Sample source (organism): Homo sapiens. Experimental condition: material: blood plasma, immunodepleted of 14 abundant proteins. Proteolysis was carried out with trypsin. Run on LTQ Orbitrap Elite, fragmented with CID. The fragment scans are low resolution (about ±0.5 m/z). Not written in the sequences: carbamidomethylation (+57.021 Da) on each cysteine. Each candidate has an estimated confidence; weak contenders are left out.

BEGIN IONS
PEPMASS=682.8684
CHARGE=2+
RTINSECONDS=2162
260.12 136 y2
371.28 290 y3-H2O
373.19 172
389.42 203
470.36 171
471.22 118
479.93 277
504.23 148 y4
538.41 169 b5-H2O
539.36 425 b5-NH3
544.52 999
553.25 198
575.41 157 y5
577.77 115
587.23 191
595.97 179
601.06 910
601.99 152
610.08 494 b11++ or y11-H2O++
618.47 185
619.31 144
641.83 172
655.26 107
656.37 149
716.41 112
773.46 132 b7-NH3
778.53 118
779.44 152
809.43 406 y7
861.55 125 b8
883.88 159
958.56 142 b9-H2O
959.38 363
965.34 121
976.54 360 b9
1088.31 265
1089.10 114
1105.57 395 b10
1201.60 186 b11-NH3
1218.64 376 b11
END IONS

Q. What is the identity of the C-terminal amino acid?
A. Lysine [K].

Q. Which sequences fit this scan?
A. QASLRPHADELK
Estimated confidence: 99%